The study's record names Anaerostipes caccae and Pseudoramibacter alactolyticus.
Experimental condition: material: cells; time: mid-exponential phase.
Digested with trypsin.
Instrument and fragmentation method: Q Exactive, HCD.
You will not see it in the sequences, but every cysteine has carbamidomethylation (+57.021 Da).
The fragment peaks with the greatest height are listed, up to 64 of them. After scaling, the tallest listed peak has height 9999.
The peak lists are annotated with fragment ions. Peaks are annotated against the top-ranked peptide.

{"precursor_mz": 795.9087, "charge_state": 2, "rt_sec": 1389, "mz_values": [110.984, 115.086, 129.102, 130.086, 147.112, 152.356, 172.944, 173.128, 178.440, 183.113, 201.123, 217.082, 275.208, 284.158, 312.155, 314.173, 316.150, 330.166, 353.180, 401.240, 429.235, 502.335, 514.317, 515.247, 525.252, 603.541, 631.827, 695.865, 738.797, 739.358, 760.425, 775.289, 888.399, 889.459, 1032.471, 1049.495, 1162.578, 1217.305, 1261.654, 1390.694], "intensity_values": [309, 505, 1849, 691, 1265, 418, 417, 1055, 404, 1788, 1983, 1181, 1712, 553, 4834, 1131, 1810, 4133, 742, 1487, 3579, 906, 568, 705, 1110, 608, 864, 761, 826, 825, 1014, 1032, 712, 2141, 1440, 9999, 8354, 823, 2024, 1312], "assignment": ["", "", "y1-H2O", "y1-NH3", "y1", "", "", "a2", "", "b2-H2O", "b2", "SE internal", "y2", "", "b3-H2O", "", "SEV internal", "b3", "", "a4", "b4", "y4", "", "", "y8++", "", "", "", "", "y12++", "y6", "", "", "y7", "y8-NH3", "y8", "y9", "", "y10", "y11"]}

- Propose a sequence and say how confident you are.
  LSEVICEEENIKK
Match confidence: 0.99

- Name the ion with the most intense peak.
  m/z 1049.495 is y8: the last 8 residues (CEEENIKK), charge 1+.

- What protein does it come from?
  Mannitol-specific phosphotransferase enzyme IIA component (ANACAC_02724, B0MGK6, Anaerostipes caccae), residues 113 to 125.

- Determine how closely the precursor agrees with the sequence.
  Calculated m/z: 795.9058; error: +3.6 ppm.

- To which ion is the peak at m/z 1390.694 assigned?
  The peak at m/z 1390.694 is assigned to y11, which represents the last 11 residues (EVICEEENIKK), charge 1+.